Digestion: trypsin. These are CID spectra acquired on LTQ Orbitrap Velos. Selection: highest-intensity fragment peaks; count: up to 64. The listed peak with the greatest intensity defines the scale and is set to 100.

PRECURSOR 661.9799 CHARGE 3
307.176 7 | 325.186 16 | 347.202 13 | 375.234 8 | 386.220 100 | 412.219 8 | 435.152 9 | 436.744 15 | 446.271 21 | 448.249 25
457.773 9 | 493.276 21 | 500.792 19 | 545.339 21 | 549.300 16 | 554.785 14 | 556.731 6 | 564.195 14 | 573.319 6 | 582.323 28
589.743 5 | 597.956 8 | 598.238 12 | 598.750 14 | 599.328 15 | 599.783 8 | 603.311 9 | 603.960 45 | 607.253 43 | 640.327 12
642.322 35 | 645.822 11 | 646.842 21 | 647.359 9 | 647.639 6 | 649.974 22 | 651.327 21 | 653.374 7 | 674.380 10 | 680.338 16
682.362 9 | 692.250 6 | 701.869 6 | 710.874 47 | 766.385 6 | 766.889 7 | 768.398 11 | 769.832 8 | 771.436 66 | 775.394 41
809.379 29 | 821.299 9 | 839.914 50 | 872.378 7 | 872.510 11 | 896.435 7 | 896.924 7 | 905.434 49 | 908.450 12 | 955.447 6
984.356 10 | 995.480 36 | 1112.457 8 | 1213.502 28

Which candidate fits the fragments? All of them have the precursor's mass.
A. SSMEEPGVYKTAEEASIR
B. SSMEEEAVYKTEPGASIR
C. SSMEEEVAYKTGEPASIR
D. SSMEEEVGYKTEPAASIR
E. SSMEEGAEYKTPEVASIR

Answer: E

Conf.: 99%
Fragment matches:
375.234: y3+
386.220: y7++
435.152: b4+
436.744: y8++
446.271: y4+
500.792: y9++
545.339: y5+
556.731: b10++
564.195: b5+
573.319: y10-H2O++
582.323: y10++
603.960: y16+++
607.253: b11++
646.842: y11++
674.380: y6+
682.362: y12++
692.250: b7+
701.869: y13-H2O++
710.874: y13++
766.385: y14-H2O++
766.889: y14-H2O++ 13C
769.832: b14++
771.436: y7+
775.394: y14++
821.299: b8+
839.914: y15++
896.435: y16-H2O++
896.924: y16-NH3++
905.434: y16++
984.356: b9+
1112.457: b10+
1213.502: b11+